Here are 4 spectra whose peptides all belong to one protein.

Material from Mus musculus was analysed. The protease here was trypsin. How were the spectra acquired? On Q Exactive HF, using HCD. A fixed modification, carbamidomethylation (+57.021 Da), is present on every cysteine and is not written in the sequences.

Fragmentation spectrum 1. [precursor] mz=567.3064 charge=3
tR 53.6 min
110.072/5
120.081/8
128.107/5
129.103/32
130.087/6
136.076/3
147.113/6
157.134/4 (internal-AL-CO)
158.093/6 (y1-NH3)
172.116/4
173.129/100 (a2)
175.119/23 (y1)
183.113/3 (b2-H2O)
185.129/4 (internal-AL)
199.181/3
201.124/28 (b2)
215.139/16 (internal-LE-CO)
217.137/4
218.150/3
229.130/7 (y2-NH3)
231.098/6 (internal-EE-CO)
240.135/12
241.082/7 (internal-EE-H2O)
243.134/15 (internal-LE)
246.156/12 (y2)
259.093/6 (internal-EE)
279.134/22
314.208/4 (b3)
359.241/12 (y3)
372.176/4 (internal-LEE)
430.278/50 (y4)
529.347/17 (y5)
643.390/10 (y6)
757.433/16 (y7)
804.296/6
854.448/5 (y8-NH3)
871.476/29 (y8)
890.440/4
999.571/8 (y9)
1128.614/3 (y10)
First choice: SLLEEEKNNNVALAR
Confidence in the match: high, 99%

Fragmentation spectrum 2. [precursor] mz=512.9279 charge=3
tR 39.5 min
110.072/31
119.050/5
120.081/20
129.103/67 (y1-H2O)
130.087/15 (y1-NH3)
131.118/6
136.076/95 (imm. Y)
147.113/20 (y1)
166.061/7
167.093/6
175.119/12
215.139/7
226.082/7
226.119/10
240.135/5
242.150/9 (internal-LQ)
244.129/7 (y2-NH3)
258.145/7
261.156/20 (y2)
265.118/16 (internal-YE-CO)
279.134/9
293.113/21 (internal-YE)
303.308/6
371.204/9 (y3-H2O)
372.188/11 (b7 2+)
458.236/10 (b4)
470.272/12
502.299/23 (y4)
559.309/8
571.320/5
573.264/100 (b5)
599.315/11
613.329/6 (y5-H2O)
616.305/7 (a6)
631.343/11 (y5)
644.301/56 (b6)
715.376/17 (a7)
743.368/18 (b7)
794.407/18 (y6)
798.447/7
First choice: RATEDAVYELQNK
Confidence in the match: high, 99%

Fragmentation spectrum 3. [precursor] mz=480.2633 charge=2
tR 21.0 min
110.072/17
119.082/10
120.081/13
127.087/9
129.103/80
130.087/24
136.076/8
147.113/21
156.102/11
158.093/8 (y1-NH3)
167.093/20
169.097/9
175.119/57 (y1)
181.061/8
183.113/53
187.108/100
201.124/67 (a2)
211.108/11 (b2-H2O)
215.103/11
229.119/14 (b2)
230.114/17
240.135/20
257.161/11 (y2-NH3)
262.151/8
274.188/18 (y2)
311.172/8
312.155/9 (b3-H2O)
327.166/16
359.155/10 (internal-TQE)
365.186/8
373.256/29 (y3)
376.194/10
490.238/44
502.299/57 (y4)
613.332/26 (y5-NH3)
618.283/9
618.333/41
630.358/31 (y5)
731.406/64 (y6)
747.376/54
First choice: EVTQEVVR
Confidence in the match: high, 99%

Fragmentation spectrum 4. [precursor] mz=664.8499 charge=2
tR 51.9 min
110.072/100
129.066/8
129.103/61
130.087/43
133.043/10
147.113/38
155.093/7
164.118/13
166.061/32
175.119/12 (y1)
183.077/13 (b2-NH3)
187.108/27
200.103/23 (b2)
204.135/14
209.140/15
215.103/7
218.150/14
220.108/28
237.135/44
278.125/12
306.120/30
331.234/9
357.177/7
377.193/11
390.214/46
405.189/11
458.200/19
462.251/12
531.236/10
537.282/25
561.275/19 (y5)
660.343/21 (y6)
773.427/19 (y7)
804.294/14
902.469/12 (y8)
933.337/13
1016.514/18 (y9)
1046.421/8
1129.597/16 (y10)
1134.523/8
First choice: AQLNELVNTNGR
Confidence in the match: high, 99%

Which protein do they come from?
Envoplakin (Evpl, Q9D952).